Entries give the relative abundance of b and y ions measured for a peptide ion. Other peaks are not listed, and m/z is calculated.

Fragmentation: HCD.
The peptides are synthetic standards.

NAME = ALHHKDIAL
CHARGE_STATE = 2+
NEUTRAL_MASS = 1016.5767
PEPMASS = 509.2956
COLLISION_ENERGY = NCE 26
| mass | INTENSITY | ion |
| ---: | ---: | ---: |
| 132.102 | 0.08 | y1+ |
| 185.128 | 0.07 | b2+ |
| 203.139 | 0.19 | y2+ |
| 316.223 | 0.01 | y3+ |
| 322.187 | 0.22 | b3+ |
| 348.706 | 0.02 | y6++ |
| 351.688 | 0.14 | b6++ |
| 408.230 | 0.30 | b7++ |
| 417.235 | 0.79 | y7++ |
| 431.250 | 0.04 | y4+ |
| 443.748 | 1.00 | b8++ |
| 459.246 | 0.05 | b4+ |
| 473.777 | 0.07 | y8++ |
| 559.345 | 0.09 | y5+ |
| 587.341 | 0.04 | b5+ |
| 696.404 | 0.30 | y6+ |
| 702.368 | 0.15 | b6+ |
| 815.452 | 0.19 | b7+ |
| 833.463 | 0.10 | y7+ |
| 886.489 | 0.09 | b8+ |

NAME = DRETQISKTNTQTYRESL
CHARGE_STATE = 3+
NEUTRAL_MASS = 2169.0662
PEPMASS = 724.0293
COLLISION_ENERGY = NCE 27
| mass | INTENSITY | ion |
| ---: | ---: | ---: |
| 499.251 | 0.40 | y8++ |
| 530.275 | 0.60 | b9++ |
| 587.297 | 0.20 | b10++ |
| 630.284 | 0.60 | b5+ |
| 667.341 | 0.40 | y5+ |
| 714.360 | 0.20 | y12++ |
| 743.368 | 1.00 | b6+ |
| 768.389 | 0.80 | y6+ |
| 830.400 | 0.80 | b7+ |
| 896.447 | 0.60 | y7+ |
| 958.495 | 0.40 | b8+ |
| 997.495 | 0.60 | y8+ |
| 1111.538 | 0.60 | y9+ |
| 1212.585 | 0.60 | y10+ |

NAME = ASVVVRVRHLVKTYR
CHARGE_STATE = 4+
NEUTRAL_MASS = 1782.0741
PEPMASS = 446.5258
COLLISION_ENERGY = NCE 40
| mass | INTENSITY | ion |
| ---: | ---: | ---: |
| 159.076 | 0.10 | b2+ |
| 175.119 | 0.53 | y1+ |
| 284.166 | 0.02 | y4++ |
| 333.700 | 0.01 | y5++ |
| 338.182 | 0.11 | y2+ |
| 390.242 | 0.03 | y6++ |
| 434.280 | 0.03 | b8++ |
| 439.230 | 0.24 | y3+ |
| 443.274 | 0.01 | y10+++ |
| 458.772 | 0.14 | y7++ |
| 476.297 | 0.05 | y11+++ |
| 502.809 | 0.03 | b9++ |
| 509.319 | 0.23 | y12+++ |
| 536.822 | 0.02 | y8++ |
| 536.995 | 0.10 | b14+++ |
| 542.342 | 0.40 | y13+++ |
| 567.325 | 0.30 | y4+ |
| 571.353 | 1.00 | y14+++ |
| 586.357 | 0.09 | y9++ |
| 666.393 | 0.21 | y5+ |
| 713.941 | 0.02 | y11++ |
| 763.476 | 0.03 | y12++ |
| 779.477 | 0.15 | y6+ |
| 867.552 | 0.01 | b8+ |
| 916.536 | 0.12 | y7+ |

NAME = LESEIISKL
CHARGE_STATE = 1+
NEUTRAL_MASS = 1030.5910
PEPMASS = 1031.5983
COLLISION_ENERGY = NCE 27
| mass | INTENSITY | ion |
| ---: | ---: | ---: |
| 243.134 | 0.12 | b2+ |
| 260.197 | 0.11 | y2+ |
| 330.166 | 0.37 | b3+ |
| 347.229 | 0.29 | y3+ |
| 459.209 | 0.77 | b4+ |
| 460.313 | 0.38 | y4+ |
| 572.293 | 1.00 | b5+ |
| 573.397 | 0.18 | y5+ |
| 685.377 | 0.38 | b6+ |
| 702.440 | 0.04 | y6+ |
| 772.409 | 0.19 | b7+ |
| 789.472 | 0.19 | y7+ |
| 900.504 | 0.21 | b8+ |
| 918.514 | 0.12 | y8+ |

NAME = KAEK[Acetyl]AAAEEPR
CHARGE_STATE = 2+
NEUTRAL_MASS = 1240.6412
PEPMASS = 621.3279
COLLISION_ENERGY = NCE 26
| mass | INTENSITY | ion |
| ---: | ---: | ---: |
| 175.119 | 0.04 | y1+ |
| 200.139 | 0.18 | b2+ |
| 272.172 | 1.00 | y2+ |
| 329.182 | 0.17 | b3+ |
| 401.214 | 0.30 | y3+ |
| 457.241 | 0.05 | y8++ |
| 499.287 | 0.20 | b4+ |
| 521.762 | 0.05 | y9++ |
| 530.257 | 0.07 | y4+ |
| 557.280 | 0.06 | y10++ |
| 570.325 | 0.21 | b5+ |
| 601.294 | 0.33 | y5+ |
| 641.362 | 0.13 | b6+ |
| 672.331 | 0.50 | y6+ |
| 712.399 | 0.11 | b7+ |
| 743.368 | 0.57 | y7+ |
| 841.441 | 0.22 | b8+ |
| 913.474 | 0.27 | y8+ |
| 970.484 | 0.73 | b9+ |
| 1042.516 | 0.41 | y9+ |
| 1113.553 | 0.83 | y10+ |

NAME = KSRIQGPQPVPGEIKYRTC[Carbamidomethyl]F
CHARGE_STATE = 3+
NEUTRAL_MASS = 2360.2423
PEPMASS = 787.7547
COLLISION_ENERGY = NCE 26
| mass | INTENSITY | ion |
| ---: | ---: | ---: |
| 384.230 | 0.02 | b7++ |
| 437.716 | 0.01 | y6++ |
| 448.259 | 0.31 | b8++ |
| 494.258 | 0.04 | y7++ |
| 496.785 | 0.29 | b9++ |
| 546.320 | 1.00 | b10++ |
| 583.266 | 0.02 | y4+ |
| 594.846 | 0.02 | b11++ |
| 613.378 | 0.04 | b5+ |
| 635.816 | 0.71 | y10++ |
| 670.399 | 0.02 | b6+ |
| 687.878 | 0.05 | b13++ |
| 733.877 | 0.10 | y12++ |
| 744.420 | 0.04 | b14++ |
| 746.329 | 0.08 | y5+ |
| 767.452 | 0.02 | b7+ |
| 808.468 | 0.03 | b15++ |
| 874.424 | 0.06 | y6+ |
| 874.943 | 0.01 | y15++ |
| 895.511 | 0.19 | b8+ |
| 987.508 | 0.05 | y7+ |
| 1091.632 | 0.19 | b10+ |
| 1173.572 | 0.04 | y9+ |
| 1270.625 | 0.48 | y10+ |